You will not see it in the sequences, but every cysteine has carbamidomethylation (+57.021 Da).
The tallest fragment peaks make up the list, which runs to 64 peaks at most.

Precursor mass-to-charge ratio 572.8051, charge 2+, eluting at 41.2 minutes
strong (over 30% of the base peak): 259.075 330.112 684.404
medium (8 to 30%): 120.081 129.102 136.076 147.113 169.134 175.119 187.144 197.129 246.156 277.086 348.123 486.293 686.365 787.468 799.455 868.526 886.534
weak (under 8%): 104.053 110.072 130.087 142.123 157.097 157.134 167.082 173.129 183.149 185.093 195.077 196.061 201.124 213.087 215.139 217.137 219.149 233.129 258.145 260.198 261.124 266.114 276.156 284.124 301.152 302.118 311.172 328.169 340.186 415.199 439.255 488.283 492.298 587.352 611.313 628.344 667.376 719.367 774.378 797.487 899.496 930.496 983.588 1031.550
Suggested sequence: EM[Oxidation]AIPVLEAR
Assignment confidence: 0.99
Modified residues: oxidation on M2 | Elemental formula: C49H85N13O16S | Precursor error: -0.1 ppm | Explained intensity: 53% | Cleavages seen: 7 of 9 | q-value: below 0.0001 | Organism: Homo sapiens | Measured neutral mass: 1143.596 Da | Stretches of unproven order: E1-M2, L7-E8
Ions assigned: {"684.404": "y6+", "330.112": "b3-H2O+", "259.075": "b2-H2O+", "197.129": "PV internal", "169.134": "PV-CO internal", "348.123": "b3+", "277.086": "b2+", "868.526": "y8+", "175.119": "y1+", "246.156": "y2+", "488.283": "y4+", "797.487": "y7+", "213.087": "b2-CH4SO+", "284.124": "b3-CH4SO+", "587.352": "y5+", "667.376": "y6-NH3+", "104.053": "imm M", "439.255": "PVLE internal"}

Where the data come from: The sample: material: SDS-PAGE gel band of immunoprecipitate; treatment: immunoprecipitation with monoclonal antibody; extract: antibody pull-down, in-gel digest. Cleaved with trypsin. Fragmentation mode: HCD.